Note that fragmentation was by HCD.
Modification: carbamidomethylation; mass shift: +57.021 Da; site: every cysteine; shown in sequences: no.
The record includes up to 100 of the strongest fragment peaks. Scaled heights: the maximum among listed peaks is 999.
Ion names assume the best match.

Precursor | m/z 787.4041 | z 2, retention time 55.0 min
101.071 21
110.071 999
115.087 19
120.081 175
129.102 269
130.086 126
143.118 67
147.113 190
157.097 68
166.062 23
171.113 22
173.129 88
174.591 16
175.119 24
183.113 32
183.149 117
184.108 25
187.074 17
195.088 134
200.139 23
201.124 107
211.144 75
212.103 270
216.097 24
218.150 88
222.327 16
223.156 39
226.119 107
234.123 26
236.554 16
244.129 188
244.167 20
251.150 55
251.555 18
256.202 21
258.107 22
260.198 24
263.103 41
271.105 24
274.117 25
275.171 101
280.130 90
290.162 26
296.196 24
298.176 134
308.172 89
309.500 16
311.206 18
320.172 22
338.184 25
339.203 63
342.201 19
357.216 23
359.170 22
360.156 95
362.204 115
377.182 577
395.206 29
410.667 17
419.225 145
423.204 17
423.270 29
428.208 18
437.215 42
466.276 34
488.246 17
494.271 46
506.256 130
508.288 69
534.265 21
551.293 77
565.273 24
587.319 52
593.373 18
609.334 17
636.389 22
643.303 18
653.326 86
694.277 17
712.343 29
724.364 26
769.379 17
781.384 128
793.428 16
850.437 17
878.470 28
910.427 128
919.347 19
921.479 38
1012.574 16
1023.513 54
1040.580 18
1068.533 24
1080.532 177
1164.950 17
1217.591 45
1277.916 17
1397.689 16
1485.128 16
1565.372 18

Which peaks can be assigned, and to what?
147.11 y1, 218.15 y2, 275.17 y3, 362.20 y4, 419.23 y5, 506.26 y6, 653.33 y7, 724.36 y8, 781.38 y9, 910.43 y10, 1023.51 y11, 1080.53 y12, 1217.59 y13, 157.10 b1, 244.13 b2, 357.22 b3, 494.27 b4, 551.29 b5, 793.43 b7, 850.44 b8, 921.48 b9, 130.09 y1-NH3, 200.14 y2-H2O, 201.12 y2-NH3, 488.25 y6-H2O, 226.12 b2-H2O, 339.20 b3-H2O, 129.10 a1, 466.28 a4, 143.12 internal-GI-CO, 171.11 internal-GI, 195.09 internal-HG, 216.10 internal-SGA, 223.16 internal-LH-CO, 251.15 internal-LH, 258.11 internal-EGA, 308.17 internal-LHG, 320.17 internal-SLH-H2O, 338.18 internal-SLH, 395.21 internal-SLHG, 437.22 internal-HGIE, 110.07 Imm-H, 120.08 Imm-F

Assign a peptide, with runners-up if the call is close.
[Carbamyl]-LSLHGIEGAFSGSGAK (0.99)

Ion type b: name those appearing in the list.
b1, b2, b3, b4, b5, b7, b8 and b9.